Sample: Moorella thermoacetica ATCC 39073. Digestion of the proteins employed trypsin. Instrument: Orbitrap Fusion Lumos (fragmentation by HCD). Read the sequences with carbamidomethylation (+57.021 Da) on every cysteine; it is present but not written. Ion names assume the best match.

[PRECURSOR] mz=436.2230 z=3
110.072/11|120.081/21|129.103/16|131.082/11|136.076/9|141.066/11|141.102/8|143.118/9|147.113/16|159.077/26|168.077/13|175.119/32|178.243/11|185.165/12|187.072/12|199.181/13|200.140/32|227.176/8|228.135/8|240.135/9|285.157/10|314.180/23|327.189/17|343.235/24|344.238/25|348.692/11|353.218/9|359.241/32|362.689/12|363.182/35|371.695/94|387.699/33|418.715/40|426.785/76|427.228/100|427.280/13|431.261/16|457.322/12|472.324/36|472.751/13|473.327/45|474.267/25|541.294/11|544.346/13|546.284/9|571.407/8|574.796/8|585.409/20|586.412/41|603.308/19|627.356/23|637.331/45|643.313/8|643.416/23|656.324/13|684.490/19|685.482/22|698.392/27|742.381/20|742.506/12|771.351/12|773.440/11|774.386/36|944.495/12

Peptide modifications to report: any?
The answer is no.

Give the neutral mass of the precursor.
That works out to 1305.647 Da: (m/z − 1.00728) × 3.

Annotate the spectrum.
immonium H	110.07
immonium F	120.08
a2	131.08
immonium Y	136.08
b2-H2O	141.07
b2	159.08
y1	175.12
y6²⁺	387.70
y8²⁺	472.75
y4	474.27
y9²⁺	546.28
y10²⁺	574.80
y11²⁺	603.31
y5	637.33
y6	774.39
y8	944.50

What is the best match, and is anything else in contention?
TGGFGLHYGLER 99%

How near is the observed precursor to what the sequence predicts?
Calc. m/z 436.2228, error +0.4 ppm.

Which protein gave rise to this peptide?
Phenylacetate-coenzyme A ligase (Moth_2278, Q2RG74), residues 139 to 150; the same sequence is also encoded elsewhere (other genes: 1).